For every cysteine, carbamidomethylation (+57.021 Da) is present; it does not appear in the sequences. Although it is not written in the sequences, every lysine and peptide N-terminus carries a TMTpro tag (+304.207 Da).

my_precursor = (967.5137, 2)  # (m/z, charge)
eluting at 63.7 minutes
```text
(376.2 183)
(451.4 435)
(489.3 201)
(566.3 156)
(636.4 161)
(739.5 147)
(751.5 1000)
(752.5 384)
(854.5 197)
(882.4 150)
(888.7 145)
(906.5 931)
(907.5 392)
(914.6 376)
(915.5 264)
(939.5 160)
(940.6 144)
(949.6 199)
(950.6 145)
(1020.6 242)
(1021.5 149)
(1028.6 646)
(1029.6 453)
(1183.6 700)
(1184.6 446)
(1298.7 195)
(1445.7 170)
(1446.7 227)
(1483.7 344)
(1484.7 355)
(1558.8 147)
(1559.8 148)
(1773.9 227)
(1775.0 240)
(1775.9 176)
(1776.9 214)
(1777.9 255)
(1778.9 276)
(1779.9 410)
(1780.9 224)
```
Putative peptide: ALFDYNPNEDK
Confidence in the match: near certain
Mass error: +2.6 ppm
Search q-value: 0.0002
Species: Homo sapiens
Residues whose order the peaks leave open: P7-E9
What each peak is:
m/z 751.5: b4
m/z 906.5: y5
m/z 1183.6: y7
m/z 1028.6: b6
m/z 1029.6: b6 iso1
m/z 1184.6: y7 iso1
m/z 451.4: y1
m/z 907.5: y5 iso1
m/z 752.5: b4 iso1
m/z 914.6: b5
m/z 1484.7: b10 iso1
m/z 1483.7: b10
m/z 915.5: b5 iso1
m/z 1020.6: y6
m/z 489.3: b2
m/z 1298.7: y8
m/z 376.2: b1
m/z 1445.7: y9
m/z 636.4: b3
m/z 566.3: y2
m/z 1021.5: y6 iso1
m/z 1559.8: y10 iso1
m/z 1558.8: y10

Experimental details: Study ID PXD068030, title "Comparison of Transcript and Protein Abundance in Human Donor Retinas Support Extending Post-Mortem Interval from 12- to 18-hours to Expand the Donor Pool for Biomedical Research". The sample is from Homo sapiens. Sample conditions: material: retina (macular punch inferior to fovea); mixed in multiplex: post-mortem interval 12 h and 18 h, 7 donors; fraction: high pH fraction 29% acetonitrile. Digestion enzyme: trypsin. Data were collected with CID fragmentation on Orbitrap Eclipse. MS2 resolution: low (0.5 m/z tolerance).